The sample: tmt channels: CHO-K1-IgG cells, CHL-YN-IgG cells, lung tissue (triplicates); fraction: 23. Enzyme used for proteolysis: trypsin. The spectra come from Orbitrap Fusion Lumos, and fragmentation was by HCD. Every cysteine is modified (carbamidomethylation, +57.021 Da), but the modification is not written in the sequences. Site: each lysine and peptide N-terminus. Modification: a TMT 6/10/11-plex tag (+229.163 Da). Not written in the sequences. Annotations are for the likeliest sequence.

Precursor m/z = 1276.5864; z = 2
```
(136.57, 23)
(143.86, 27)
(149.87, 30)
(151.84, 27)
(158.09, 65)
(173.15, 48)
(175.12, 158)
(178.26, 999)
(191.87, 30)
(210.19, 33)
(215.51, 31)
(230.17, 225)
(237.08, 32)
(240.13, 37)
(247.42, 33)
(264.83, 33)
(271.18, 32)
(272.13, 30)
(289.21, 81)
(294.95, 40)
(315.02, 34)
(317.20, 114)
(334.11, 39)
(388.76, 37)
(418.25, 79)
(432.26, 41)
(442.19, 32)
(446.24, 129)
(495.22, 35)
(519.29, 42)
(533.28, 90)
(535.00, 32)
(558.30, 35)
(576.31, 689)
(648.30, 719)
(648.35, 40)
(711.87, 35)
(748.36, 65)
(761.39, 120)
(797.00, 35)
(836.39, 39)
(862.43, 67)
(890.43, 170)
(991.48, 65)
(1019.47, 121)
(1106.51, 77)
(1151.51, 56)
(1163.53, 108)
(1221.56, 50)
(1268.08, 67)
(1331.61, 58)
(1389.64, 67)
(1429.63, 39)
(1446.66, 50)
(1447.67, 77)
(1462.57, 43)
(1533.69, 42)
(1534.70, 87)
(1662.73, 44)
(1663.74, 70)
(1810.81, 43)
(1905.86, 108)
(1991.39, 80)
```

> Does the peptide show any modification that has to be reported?
Negative.

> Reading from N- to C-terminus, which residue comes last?
Arginine (R)

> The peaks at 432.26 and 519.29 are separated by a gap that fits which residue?
gap=87.03; residue=serine (S); residue mass=87.03

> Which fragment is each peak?
175.12 y1, 432.26 y4, 519.29 y5, 576.31 y6, 748.36 y8, 1221.56 y12, 1389.64 y14, 1446.66 y15, 1533.69 y16, 1662.73 y17, 317.20 b1, 446.24 b2, 533.28 b3, 648.30 b4, 761.39 b5, 890.43 b6, 1019.47 b7, 1106.51 b8, 1163.53 b9, 1331.61 b11, 158.09 y1-NH3, 271.18 y2-NH3, 558.30 y6-H2O, 1429.63 y15-NH3, 289.21 a1, 418.25 a2, 862.43 a6, 991.48 a7, 1268.08 precursor-NH3^2, 240.13 internal-PAA, 230.17 whole tag, 1447.67 y15 isotope, 1663.74 y17 isotope

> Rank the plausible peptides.
#1 SESDLEESGPAAEWSGDGSGSLR | almost certain, 99%

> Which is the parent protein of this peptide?
Kinesin light chain (Klc2, G3I2F0), residues 519 to 541.

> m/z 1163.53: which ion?
The ion observed at m/z 1163.53 is b9. It represents the first 9 residues (SESDLEESG), charge 1+.

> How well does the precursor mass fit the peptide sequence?
+2.7 ppm, based on a calculated m/z of 1276.5829.

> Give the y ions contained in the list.
y1, y4, y5, y6, y8, y12, y14, y15, y16 and y17.